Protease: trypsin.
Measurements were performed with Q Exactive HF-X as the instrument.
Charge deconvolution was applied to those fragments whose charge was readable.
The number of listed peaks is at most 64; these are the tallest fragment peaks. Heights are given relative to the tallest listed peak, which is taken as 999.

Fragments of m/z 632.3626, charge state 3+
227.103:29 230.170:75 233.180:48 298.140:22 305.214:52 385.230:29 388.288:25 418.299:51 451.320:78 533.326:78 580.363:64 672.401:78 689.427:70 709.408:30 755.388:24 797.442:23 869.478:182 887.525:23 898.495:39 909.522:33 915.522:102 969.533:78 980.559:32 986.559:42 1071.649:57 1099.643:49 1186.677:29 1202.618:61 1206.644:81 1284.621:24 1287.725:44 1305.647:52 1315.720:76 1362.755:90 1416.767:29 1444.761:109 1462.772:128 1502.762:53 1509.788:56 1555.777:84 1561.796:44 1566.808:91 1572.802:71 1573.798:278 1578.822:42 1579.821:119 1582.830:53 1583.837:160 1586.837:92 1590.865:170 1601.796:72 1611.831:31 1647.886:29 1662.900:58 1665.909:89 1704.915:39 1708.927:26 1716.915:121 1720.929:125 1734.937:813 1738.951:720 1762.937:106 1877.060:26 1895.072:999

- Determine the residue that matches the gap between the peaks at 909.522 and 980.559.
  The observed gap, 71.037, agrees with the residue mass of alanine (A), 71.037.

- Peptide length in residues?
  The peptide has 11 residues.

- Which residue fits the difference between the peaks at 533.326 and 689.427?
  Gap 156.101: arginine (R), residue mass 156.101.

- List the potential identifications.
  1) [+304.2071]-IDRPEAISEEK[+304.2071] (prob. 99%)

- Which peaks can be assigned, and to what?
  1895.072 [precursor]; 1444.761 [b10]; 915.522 [b5]; 1362.755 [y9]; 1206.644 [y8]; 451.320 [y1]; 969.533 [b6-NH3]; 533.326 [b2]; 672.401 [b3-NH3]; 1315.720 [b9]; 689.427 [b3]; 580.363 [y2]; 1071.649 [a7]; 305.214 [whole tag]; 418.299 [b1]; 1099.643 [b7]; 1287.725 [a9]; 986.559 [b6]; 898.495 [b5-NH3]; 909.522 [y5]; 980.559 [y6]; 709.408 [y3]; 1186.677 [b8]; 1416.767 [a10]; 385.230 [b4-NH3^2]; 887.525 [a5]

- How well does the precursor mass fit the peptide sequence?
  Against the calculated m/z of 632.3625, the error is +0.1 ppm.